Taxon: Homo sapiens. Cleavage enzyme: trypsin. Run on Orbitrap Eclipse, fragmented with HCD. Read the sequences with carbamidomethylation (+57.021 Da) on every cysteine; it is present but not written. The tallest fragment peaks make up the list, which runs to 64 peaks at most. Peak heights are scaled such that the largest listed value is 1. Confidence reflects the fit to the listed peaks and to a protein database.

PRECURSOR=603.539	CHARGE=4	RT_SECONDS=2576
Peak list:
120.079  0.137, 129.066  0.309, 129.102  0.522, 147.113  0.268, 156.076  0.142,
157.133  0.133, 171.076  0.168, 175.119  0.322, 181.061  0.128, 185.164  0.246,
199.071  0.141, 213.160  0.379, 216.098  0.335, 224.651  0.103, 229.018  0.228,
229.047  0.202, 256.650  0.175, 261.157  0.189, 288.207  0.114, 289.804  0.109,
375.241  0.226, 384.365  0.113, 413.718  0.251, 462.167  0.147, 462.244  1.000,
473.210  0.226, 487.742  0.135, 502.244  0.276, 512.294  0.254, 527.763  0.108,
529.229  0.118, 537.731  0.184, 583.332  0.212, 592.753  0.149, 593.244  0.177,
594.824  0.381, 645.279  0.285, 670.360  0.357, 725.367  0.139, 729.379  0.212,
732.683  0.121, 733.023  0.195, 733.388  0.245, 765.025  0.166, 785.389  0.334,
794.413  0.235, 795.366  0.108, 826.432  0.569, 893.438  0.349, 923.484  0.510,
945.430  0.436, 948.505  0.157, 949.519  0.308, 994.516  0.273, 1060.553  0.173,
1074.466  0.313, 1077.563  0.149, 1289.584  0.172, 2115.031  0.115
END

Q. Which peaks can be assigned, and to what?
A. 175.119 y1, 199.071 b2-NH3, 216.098 b2, 256.650 y4++, 288.207 y2, 375.241 y3, 473.210 y8++, 512.294 y4, 529.229 y9-NH3++, 537.731 y9++, 583.332 y5, 592.753 y10-H2O++, 593.244 y10-NH3++, 645.279 y11++, 670.360 y6, 732.683 y19+++, 733.023 y19+++ iso1, 785.389 y7, 945.430 y8, 1074.466 y9

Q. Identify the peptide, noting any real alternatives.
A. TNSTQNHLLLSQECDSAHSLR
Conf.: 99%
Other candidates: none in contention

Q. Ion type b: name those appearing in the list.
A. b2.

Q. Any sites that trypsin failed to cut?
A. None.

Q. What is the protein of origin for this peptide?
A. A-kinase anchor protein 10, mitochondrial (AKAP10, O43572), residues 229 to 249.